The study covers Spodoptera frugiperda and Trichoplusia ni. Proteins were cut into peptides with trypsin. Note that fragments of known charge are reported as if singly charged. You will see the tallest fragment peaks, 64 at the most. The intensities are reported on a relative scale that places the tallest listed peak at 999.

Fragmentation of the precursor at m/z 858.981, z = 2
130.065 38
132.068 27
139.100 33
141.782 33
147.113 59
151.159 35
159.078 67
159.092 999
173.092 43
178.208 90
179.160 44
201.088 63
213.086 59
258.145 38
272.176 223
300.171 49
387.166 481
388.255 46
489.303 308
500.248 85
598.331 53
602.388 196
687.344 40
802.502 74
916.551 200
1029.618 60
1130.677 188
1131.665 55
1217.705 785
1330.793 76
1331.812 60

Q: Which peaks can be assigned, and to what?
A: 147.113 -> y(1) +K | 388.255 -> y(3) +LQ | 489.303 -> y(4) +T | 602.388 -> y(5) +L | 802.502 -> y(7) +SI | 916.551 -> y(8) +N | 1029.618 -> y(9) +L | 1130.677 -> y(10) +T | 1217.705 -> y(11) +S | 1330.793 -> y(12) +L | 201.088 -> b(2) +AE | 387.166 -> b(3) +W | 500.248 -> b(4) +L | 258.145 -> y(2)-NH3 | 173.092 -> a(2) | 272.176 -> int WL-CO | 300.171 -> int WL | 159.092 -> W immonium

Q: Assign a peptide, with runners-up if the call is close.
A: AEWLSTLNSILTLQK (99%)

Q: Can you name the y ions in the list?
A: y1, y3, y4, y5, y7, y8, y9, y10, y11 and y12.

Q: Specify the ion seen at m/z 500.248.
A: m/z 500.248 is identified as b(4), representing the first 4 residues (AEWL), charge 1+.